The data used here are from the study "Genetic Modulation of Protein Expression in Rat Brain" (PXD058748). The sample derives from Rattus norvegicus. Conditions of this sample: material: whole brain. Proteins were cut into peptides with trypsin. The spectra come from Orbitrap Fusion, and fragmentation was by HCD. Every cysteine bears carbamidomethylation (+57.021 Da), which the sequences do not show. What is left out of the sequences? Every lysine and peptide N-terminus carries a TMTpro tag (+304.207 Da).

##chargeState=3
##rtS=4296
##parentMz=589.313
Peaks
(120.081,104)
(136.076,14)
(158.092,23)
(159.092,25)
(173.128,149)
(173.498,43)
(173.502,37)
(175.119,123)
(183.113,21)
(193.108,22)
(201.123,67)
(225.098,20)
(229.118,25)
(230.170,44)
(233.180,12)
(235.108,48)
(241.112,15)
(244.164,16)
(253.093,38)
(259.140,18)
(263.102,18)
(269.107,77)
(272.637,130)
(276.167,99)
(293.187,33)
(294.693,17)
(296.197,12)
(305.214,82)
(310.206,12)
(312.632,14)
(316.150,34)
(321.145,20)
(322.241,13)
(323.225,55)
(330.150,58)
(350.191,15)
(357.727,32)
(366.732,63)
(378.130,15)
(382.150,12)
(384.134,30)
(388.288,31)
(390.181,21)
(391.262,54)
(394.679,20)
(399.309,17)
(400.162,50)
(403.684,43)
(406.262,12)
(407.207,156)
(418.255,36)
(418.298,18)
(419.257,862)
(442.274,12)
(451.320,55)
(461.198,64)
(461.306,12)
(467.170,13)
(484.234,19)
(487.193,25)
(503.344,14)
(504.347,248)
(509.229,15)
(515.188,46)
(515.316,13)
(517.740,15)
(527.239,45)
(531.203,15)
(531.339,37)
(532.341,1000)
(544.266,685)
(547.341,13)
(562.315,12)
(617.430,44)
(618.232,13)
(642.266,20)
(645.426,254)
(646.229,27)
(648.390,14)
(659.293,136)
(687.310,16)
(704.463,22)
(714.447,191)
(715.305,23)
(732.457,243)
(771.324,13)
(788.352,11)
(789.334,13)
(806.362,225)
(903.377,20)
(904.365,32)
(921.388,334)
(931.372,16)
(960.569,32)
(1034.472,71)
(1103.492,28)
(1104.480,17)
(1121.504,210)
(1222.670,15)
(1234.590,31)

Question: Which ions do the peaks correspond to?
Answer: [(175.119, "y(1) +R"), (276.167, "y(2) +T"), (407.207, "y(3) +M"), (544.266, "y(4) +H"), (272.637, "y(4)²⁺"), (659.293, "y(5) +D"), (330.150, "y(5)²⁺"), (806.362, "y(6) +F"), (403.684, "y(6)²⁺"), (921.388, "y(7) +D"), (461.198, "y(7)²⁺"), (1034.472, "y(8) +I"), (517.740, "y(8)²⁺"), (1121.504, "y(9) +S"), (1234.590, "y(10) +L"), (419.257, "b(1) +N"), (532.341, "b(2) +L"), (645.426, "b(3) +L"), (732.457, "b(4) +S"), (960.569, "b(6) +ID"), (1222.670, "b(8) +FD"), (158.092, "y(1)-NH3"), (259.140, "y(2)-NH3"), (390.181, "y(3)-NH3"), (527.239, "y(4)-NH3"), (642.266, "y(5)-NH3"), (321.145, "y(5)-H2O²⁺"), (788.352, "y(6)-H2O"), (789.334, "y(6)-NH3"), (394.679, "y(6)-H2O²⁺"), (903.377, "y(7)-H2O"), (904.365, "y(7)-NH3"), (509.229, "y(8)-NH3²⁺"), (1103.492, "y(9)-H2O"), (1104.480, "y(9)-NH3"), (515.316, "b(2)-NH3"), (714.447, "b(4)-H2O"), (391.262, "a(1)"), (504.347, "a(2)"), (617.430, "a(3)"), (704.463, "a(4)"), (173.128, "internal LS-CO"), (183.113, "internal LS-H2O"), (201.123, "internal LS"), (225.098, "internal DH-CO"), (229.118, "internal ID"), (235.108, "internal DF-CO"), (241.112, "internal HM-CO"), (253.093, "internal DH"), (263.102, "internal DF"), (269.107, "internal HM"), (316.150, "internal SID"), (378.130, "internal DFD"), (384.134, "internal DHM"), (400.162, "internal FDH"), (515.188, "internal DFDH"), (531.203, "internal FDHM"), (120.081, "imm. F"), (305.214, "intact tag")]

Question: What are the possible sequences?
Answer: {"NLLSIDFDHMTR": "high, 99%"}